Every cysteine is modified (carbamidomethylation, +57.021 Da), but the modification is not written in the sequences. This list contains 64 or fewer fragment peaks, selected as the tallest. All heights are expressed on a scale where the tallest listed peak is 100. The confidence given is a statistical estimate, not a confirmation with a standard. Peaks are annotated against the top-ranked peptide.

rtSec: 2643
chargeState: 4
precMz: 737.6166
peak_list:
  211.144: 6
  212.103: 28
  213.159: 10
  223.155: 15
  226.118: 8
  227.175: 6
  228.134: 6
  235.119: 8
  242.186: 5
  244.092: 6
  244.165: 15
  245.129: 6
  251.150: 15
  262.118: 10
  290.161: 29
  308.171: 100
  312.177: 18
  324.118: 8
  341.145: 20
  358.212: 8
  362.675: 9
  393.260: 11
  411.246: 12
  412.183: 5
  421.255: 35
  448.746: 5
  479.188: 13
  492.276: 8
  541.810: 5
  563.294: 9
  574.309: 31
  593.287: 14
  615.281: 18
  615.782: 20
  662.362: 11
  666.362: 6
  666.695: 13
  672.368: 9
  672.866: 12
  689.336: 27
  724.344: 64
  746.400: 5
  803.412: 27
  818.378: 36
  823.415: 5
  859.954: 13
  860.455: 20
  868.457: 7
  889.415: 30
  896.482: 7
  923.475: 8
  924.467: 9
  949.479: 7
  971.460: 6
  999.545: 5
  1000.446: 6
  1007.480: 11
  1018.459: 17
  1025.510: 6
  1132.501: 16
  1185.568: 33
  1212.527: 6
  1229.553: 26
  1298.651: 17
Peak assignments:
m/z 312.177: y2 +HR
m/z 411.246: y3 +V
m/z 574.309: y4 +Y
m/z 689.336: y5 +D
m/z 818.378: y6 +E
m/z 889.415: y7 +A
m/z 1018.459: y8 +E
m/z 1132.501: y9 +N
m/z 1229.553: y10 +P
m/z 615.281: y10++
m/z 308.171: b3 +GLH
m/z 421.255: b4 +I
m/z 492.276: b9++
m/z 541.810: b10++ +V
m/z 672.368: b12++ +FN
m/z 803.412: b14++ +FD
m/z 859.954: b15++ +L
m/z 1000.446: y8-H2O
m/z 1212.527: y10-NH3
m/z 290.161: b3-H2O
m/z 393.260: a4
m/z 211.144: internal IP
m/z 212.103: internal PN
m/z 223.155: internal LH-CO
m/z 226.118: internal PQ
m/z 228.134: internal QV
m/z 244.092: internal NE
m/z 251.150: internal LH
m/z 262.118: internal FN
m/z 341.145: internal PNE
m/z 412.183: internal PNEA
m/z 563.294: internal PQVTH
m/z 662.362: internal PQVTHV
m/z 615.782: y10++ isotope
m/z 672.866: b12++ isotope
m/z 860.455: b15++ isotope
Assignment: GLHIPQVTHVFNFDLPNEAEDYVHR
Reliability: 99%
Modifications: none
Elemental formula: C134H195N37O39
Monoisotopic mass: 2946.4413 Da
Error: -1.4 ppm
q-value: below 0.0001
Protein's organism: Aliivibrio salmonicida
Neutral mass: 2946.437 Da
Order not fixed by the main ion series: G1-H3, P5-H9, F11-N12, F13-D14, H24-R25

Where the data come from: The material is from Aliivibrio salmonicida LFI1238. The protease used was trypsin. The instrument was Q Exactive, and the fragmentation method was HCD.